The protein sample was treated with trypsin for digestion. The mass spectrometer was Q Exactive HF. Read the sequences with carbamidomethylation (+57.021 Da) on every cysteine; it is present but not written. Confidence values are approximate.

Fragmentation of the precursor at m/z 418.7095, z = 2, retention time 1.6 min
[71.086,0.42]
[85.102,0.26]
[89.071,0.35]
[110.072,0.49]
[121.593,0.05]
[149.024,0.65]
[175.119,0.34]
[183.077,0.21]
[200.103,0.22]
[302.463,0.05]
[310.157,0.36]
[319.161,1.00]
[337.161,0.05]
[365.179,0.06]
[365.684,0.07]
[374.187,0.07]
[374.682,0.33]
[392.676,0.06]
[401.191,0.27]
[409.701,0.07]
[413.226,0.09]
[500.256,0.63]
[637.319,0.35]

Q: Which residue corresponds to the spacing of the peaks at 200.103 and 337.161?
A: Difference 137.058, in line with histidine (H) (residue mass 137.059).

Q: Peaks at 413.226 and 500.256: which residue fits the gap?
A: The residue matching the gap of 87.030 is serine (S), residue mass 87.032.

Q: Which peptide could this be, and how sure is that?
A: AQHSTHR
ID confidence: 99%

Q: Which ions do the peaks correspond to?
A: immonium H (110.072), y1 (175.119), b2-NH3 (183.077), b2 (200.103), y5-H2O++ (310.157), y5++ (319.161), b3 (337.161), y6-H2O++ (374.187), y6-NH3++ (374.682), prec-H2O++ (409.701), y3 (413.226), y4 (500.256), y5 (637.319)